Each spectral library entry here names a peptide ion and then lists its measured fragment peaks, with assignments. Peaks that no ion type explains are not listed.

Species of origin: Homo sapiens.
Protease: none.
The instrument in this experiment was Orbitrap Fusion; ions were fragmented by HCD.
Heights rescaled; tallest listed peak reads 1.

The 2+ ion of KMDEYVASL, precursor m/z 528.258
  84.044,0.084 = E-18 immonium
  84.081,0.193 = K-17 immonium
  86.096,1.000 = L/I immonium
  132.102,0.367 = y1
  136.076,0.723 = Y immonium
  201.123,0.109 = y2-18
  219.134,0.468 = y2
  290.171,0.072 = y3
  519.253,0.169 = precursor-18^2
  667.276,0.109 = b5
  766.344,0.235 = b6
  837.381,0.389 = b7
  924.412,0.202 = b8
Conf.: 98%

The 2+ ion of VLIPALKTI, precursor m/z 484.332
  84.081,0.950 = K-17 immonium
  86.096,0.938 = L/I immonium
  132.102,0.210 = y1
  141.102,0.169 = PA-28 internal
  157.134,0.034 = AL-28 internal
  169.097,0.325 = PA internal
  185.129,0.044 = AL internal
  185.165,0.428 = a2
  213.160,0.714 = b2
  233.150,0.031 = y2
  242.187,0.110 = LK internal
  282.181,0.145 = IPA internal
  321.713,0.154 = y6^2
  326.244,0.242 = b3
  361.245,0.076 = y3
  378.255,0.130 = y7^2
  410.277,0.116 = PALK internal
  474.330,0.035 = y4
  511.324,0.069 = PALKT internal
  624.411,0.044 = y6-18
  642.419,1.000 = y6
  755.502,0.155 = y7
Conf.: 99%

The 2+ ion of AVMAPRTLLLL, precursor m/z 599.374
  86.096,0.683 = L/I immonium
  104.053,0.137 = M immonium
  132.102,0.279 = y1
  143.118,0.424 = a2
  171.113,0.303 = b2
  187.144,0.051 = TL-28 internal
  215.139,0.051 = TL internal
  227.176,0.047 = y2-18
  245.186,0.350 = y2
  302.154,0.190 = b3
  358.270,0.038 = y3
  373.191,0.167 = b4
  477.284,0.126 = b9^2
  514.321,0.199 = y9^2
  533.827,0.497 = b10^2
  581.377,0.050 = PRTLL internal
  590.370,0.054 = precursor-18^2
  626.346,0.057 = b6
  694.466,0.050 = PRTLLL internal
  699.396,0.052 = a7
  727.392,0.049 = b7
  812.481,0.112 = a8
  825.556,0.706 = y7
  840.476,0.247 = b8
  896.592,0.267 = y8
  925.565,0.265 = a9
  953.560,1.000 = b9
  1027.633,0.689 = y9
  1038.649,0.070 = a10
  1066.643,0.281 = b10
Conf.: 99%

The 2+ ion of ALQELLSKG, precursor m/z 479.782
  84.044,0.155 = E-18 immonium
  84.081,0.149 = K-17 immonium
  86.096,1.000 = L/I immonium
  101.071,0.257 = Q immonium
  157.134,0.755 = a2
  185.128,0.321 = b2
  187.108,0.061 = y2-17
  198.124,0.050 = SK-18 internal
  199.181,0.037 = LL-28 internal
  201.123,0.026 = LS internal
  204.134,0.186 = y2
  215.139,0.062 = EL-28 internal
  216.134,0.299 = SK internal
  225.123,0.028 = EL-18 internal
  227.175,0.032 = LL internal
  230.114,0.046 = QE-28 internal
  240.098,0.085 = QE-18 internal
  242.150,0.038 = LQ internal
  243.134,0.068 = EL internal
  258.109,0.141 = QE internal
  291.166,0.330 = y3
  313.187,0.112 = b3
  329.219,0.091 = LSK internal
  353.182,0.090 = LQE-18 internal
  356.219,0.019 = ELL internal
  371.192,0.138 = LQE internal
  378.716,0.151 = y7-18^2
  387.722,0.255 = y7^2
  404.251,0.193 = y4
  433.261,0.025 = b8-18^2
  442.230,0.073 = b4
  442.266,0.362 = b8^2
  444.263,0.040 = y8^2
  470.777,0.042 = precursor-18^2
  484.277,0.040 = LQEL internal
  517.334,0.167 = y5
  527.319,0.019 = a5
  555.314,0.130 = b5
  628.366,0.036 = y6-18
  646.377,0.311 = y6
  668.397,0.158 = b6
  755.429,0.095 = b7
  757.409,0.153 = y7-17
  774.435,0.531 = y7
Conf.: 99%

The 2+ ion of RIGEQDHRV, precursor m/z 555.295
  86.096,0.029 = L/I immonium
  110.071,0.193 = H immonium
  112.087,0.054 = R-17 immonium
  253.166,0.026 = b2-17
  257.161,0.029 = y2-17
  274.187,0.024 = y2
  294.167,0.078 = HR internal
  394.220,0.041 = y3-17
  411.246,0.766 = y3
  418.704,0.018 = b7^2
  428.262,0.023 = a4
  439.229,0.056 = b4-17
  456.256,0.069 = b4
  488.241,0.043 = b8-17^2
  496.754,0.046 = b8^2
  546.287,0.091 = precursor-18^2
  546.783,0.173 = precursor-17^2
  567.288,0.046 = b5-17
  584.315,0.041 = b5
  654.332,0.021 = y5
  682.314,0.169 = b6-17
  699.341,1.000 = b6
  818.390,0.027 = b7-18
  819.380,0.015 = b7-17
  836.402,0.035 = b7
  840.395,0.031 = y7
  953.479,0.021 = y8
Conf.: 99%